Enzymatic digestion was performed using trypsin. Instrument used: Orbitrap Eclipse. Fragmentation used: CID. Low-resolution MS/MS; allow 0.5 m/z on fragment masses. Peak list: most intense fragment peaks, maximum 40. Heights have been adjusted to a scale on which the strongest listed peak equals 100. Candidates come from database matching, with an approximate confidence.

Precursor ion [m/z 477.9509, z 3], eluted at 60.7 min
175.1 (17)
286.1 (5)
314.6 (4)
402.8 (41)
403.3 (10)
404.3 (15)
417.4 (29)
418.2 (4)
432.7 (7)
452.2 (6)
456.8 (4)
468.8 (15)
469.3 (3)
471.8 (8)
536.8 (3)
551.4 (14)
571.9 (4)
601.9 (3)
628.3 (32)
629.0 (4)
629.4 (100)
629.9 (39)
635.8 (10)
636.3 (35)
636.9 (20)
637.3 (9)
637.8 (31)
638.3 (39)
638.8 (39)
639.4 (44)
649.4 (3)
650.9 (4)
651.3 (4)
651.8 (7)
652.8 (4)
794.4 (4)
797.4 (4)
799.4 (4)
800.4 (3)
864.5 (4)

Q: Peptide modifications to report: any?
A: Yes, as follows: a TMTpro tag on the N-terminus.

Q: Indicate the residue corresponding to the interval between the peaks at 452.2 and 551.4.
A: The match is valine (V): gap 99.2, residue mass 99.1.

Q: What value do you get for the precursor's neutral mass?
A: By the relation M = (m/z − 1.00728) × 3, M is 1430.831 Da.

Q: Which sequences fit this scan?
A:
1) (tmtpro)-FVPRPLGADR [0.99]

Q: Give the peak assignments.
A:
175.1: y1
314.6: y6^2
402.8: b4^2
452.2: b1
551.4: b2
571.9: b8^2
628.3: y6
629.4: b9^2
864.5: y8-NH3

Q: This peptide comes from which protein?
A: Type II/IV secretion system ATP hydrolase TadA/VirB11/CpaF, TadA subfamily (KY5_5140, A0A291QF25), residues 390 to 399.

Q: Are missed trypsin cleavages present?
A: Zero.

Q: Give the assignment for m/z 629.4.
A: The ion observed at m/z 629.4 is b9^2. It represents the first 9 residues (FVPRPLGAD), charge 2+.